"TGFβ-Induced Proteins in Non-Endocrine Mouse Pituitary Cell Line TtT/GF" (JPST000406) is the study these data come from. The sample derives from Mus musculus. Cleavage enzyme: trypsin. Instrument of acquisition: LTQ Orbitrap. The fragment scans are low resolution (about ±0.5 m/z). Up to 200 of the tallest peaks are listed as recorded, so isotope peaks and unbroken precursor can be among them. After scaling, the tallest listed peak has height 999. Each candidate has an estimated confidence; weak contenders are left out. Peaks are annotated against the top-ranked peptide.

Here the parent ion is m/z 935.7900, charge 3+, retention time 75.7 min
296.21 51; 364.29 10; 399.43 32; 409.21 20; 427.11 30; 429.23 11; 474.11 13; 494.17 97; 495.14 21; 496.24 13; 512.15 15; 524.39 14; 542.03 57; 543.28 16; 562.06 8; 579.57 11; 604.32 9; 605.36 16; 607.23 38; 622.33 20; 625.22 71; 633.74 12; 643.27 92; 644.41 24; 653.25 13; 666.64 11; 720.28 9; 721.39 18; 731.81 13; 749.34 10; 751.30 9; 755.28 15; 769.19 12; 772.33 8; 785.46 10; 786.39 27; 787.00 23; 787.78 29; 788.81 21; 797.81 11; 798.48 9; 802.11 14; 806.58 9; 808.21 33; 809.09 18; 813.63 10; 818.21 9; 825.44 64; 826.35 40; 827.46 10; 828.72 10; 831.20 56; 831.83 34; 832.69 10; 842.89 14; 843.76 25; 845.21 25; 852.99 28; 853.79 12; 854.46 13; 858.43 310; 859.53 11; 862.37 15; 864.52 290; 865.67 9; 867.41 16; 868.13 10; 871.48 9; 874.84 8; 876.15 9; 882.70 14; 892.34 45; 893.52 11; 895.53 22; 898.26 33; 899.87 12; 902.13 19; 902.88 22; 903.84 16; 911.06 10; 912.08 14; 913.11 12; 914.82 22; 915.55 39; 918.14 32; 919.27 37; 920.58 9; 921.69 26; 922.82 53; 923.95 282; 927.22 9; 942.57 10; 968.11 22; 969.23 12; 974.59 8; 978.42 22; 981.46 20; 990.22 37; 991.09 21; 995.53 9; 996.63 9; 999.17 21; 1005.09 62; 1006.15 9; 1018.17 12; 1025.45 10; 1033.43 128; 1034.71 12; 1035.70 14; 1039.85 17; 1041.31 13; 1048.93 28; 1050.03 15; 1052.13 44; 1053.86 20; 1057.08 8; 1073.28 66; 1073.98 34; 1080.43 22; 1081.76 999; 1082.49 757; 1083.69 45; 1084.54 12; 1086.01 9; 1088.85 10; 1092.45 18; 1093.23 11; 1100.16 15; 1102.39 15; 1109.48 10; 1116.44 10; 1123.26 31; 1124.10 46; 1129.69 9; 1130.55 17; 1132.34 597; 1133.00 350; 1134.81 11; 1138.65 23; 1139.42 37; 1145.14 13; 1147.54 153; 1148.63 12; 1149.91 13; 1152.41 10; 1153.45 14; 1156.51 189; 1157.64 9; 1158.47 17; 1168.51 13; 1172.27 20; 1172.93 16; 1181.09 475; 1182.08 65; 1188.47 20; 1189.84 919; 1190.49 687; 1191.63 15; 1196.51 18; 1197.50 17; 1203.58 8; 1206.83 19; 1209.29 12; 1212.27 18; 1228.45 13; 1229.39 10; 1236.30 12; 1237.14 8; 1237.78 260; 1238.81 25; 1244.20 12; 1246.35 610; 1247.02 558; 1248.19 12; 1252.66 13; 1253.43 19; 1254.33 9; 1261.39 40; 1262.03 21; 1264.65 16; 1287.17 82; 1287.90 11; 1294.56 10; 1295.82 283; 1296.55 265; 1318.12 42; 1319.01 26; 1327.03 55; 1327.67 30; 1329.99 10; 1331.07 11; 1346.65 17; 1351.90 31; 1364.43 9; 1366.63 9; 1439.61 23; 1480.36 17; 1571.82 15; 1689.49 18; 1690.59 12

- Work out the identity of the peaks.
  494.17 (y4), 622.33 (y5), 1082.49 (y8), 1439.61 (y11), 902.88 (y14²⁺), 1005.09 (y16²⁺), 1033.43 (y17²⁺), 1081.76 (y18²⁺), 1132.34 (y19²⁺), 1189.84 (y20²⁺), 1246.35 (y21²⁺), 1295.82 (y22²⁺), 864.52 (y22³⁺), 427.11 (b4), 643.27 (b6), 919.27 (b17²⁺), 1156.51 (b20²⁺), 1327.03 (b23²⁺), 1181.09 (y20-H2O²⁺), 1237.78 (y21-H2O²⁺), 1287.17 (y22-H2O²⁺), 296.21 (b3-H2O), 409.21 (b4-H2O), 625.22 (b6-H2O), 1147.54 (b20-H2O²⁺), 495.14 (y4 13C), 644.41 (b6 13C), 1083.69 (y8 13C)

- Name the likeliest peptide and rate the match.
  LTVIDTPGFGDHINNENC(cam)WQPIMK(+6)
ID confidence: almost certain, 99%
Lower-ranked matches: none found